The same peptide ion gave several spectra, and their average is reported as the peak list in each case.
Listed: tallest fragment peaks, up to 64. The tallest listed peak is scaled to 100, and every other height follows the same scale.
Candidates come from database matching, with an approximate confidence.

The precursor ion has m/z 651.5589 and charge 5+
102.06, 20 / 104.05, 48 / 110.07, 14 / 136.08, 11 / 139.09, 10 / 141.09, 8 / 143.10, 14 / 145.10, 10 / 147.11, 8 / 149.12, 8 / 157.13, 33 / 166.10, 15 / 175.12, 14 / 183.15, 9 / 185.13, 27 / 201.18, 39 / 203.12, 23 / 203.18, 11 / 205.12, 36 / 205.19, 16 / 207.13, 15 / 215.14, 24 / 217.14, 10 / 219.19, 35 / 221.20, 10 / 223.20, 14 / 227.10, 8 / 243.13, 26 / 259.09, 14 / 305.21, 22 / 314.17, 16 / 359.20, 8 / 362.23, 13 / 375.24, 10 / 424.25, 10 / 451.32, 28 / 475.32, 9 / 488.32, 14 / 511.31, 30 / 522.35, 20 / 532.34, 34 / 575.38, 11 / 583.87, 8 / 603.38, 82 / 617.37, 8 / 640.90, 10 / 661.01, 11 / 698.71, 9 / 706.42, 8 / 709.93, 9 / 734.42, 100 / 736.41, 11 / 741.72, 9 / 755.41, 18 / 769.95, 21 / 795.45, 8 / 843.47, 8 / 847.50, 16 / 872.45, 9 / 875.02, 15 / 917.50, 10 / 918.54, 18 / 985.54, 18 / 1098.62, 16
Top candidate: [+304.2054]-GLGAMIAIELFEDGDHNK[+304.2054]PDAK[+304.2054]
Confidence: 99%
Mods: an iTRAQ 8-plex tag on the N-terminus, an iTRAQ 8-plex tag on K18 and an iTRAQ 8-plex tag on K22 | Chemical formula: C123[13C]21H233N36[15N]3O43S | Taxon: Escherichia coli | Order not fixed by the main ion series: F11-D13, G14-H16, K18-D20
Peak assignments: 102.06 = E immonium | 104.05 = M immonium | 110.07 = H immonium | 305.21 = intact tag | 314.17 = int. AIE | 359.20 = y4-NH3²⁺ | 362.23 = b1 | 451.32 = y1 | 475.32 = b2 | 522.35 = y2 | 532.34 = b3 | 575.38 = a4 | 583.87 = y5²⁺ | 603.38 = b4 | 640.90 = y6²⁺ | 661.01 = y12³⁺ | 698.71 = y13³⁺ | 706.42 = a5 | 734.42 = b5 | 741.72 = y14³⁺ | 795.45 = y9²⁺ | 847.50 = b6 | 918.54 = b7

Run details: The material is from Escherichia coli. Fragmentation type: HCD.